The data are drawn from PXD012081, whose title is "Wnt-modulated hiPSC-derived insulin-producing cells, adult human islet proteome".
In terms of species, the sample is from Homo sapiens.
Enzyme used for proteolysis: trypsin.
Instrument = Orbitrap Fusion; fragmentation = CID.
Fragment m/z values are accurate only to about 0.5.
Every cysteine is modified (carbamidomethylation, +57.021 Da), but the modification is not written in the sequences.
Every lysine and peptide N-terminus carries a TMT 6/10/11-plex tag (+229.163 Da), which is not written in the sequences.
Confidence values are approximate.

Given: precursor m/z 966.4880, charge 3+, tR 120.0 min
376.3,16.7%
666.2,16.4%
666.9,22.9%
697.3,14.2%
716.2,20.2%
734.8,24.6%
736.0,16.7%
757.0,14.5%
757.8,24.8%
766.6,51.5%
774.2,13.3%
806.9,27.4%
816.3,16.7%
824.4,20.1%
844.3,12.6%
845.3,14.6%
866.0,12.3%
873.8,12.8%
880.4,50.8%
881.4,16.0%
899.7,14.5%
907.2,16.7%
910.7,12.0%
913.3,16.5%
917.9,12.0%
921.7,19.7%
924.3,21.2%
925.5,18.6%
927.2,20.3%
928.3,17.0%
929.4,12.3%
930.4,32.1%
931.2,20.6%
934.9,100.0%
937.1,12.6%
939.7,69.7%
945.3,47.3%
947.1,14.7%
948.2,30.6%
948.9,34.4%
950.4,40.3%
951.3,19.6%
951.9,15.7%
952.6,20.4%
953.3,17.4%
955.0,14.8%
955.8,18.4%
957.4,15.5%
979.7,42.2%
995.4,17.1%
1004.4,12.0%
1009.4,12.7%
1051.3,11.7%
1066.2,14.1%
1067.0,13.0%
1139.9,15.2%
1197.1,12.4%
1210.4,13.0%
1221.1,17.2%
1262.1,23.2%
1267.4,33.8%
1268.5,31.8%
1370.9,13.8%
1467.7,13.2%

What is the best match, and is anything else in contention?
{"RVPDSCCINVTVGCGINFNEK": "99%"}

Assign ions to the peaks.
376.3 y1+, 666.2 b9++, 697.3 b4+, 716.2 b10++, 734.8 y11++, 766.6 b11++ or y4+, 806.9 b12-H2O++, 816.3 b12++, 844.3 b13++, 880.4 y5+, 881.4 y5+ isotope, 924.3 b14++, 953.3 b15++, 1009.4 b16++, 1139.9 b18++, 1197.1 b19++, 1210.4 y8+, 1267.4 y9+, 1268.5 y9+ isotope, 1467.7 y11+

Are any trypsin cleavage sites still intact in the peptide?
1 found, after R1.

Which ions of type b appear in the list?
b4, b9, b10, b12, b13, b14, b15, b16, b18 and b19.

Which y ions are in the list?
y1, y5, y8, y9 and y11.